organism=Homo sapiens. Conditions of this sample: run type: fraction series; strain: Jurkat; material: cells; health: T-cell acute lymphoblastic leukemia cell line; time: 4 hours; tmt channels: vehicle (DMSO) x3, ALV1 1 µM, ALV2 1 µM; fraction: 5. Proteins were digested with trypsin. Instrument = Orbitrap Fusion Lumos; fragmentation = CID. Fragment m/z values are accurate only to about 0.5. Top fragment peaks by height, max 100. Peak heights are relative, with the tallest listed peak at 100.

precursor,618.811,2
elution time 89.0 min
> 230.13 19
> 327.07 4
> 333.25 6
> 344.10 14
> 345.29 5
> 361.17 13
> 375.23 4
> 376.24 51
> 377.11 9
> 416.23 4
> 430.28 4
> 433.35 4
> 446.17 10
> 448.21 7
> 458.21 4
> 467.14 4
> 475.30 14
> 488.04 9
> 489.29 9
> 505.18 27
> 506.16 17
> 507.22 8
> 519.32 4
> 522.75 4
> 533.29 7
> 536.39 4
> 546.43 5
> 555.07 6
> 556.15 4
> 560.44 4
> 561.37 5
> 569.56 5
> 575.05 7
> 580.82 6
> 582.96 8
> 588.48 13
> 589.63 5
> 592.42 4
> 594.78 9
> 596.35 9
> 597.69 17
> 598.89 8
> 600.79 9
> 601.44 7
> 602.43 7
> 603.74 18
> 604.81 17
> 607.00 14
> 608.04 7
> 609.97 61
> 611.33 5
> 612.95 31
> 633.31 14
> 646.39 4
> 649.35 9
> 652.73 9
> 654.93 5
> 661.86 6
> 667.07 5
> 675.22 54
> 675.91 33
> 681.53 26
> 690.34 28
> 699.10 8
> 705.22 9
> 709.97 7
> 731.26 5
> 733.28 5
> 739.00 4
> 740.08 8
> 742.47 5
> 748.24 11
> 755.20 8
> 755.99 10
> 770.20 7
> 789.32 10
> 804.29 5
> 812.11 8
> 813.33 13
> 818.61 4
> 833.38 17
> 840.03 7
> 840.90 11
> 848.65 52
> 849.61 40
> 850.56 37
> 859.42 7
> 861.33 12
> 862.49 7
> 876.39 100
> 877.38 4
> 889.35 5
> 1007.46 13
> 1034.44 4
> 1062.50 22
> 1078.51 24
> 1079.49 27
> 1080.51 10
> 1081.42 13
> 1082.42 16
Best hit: [TMT6plex]-MSANGWWR
Confidence in the match: firm, 98%
Modified residues: a TMT 6/10/11-plex tag on the N-terminus
Intensity explained: 21%
Measured neutral mass: 1235.607 Da
Residues the ladder does not order: none
Fragment matches: a1 = 333.25 | y2 or b1 = 361.17 | b2-H2O = 430.28 | b2 = 448.21 | b3 = 519.32 | precursor-H2O²⁺ = 609.97 | b4 = 633.31 | b5 = 690.34 | y6 = 789.32 | y7 = 876.39 | y7 13C = 877.38 | b7 = 1062.50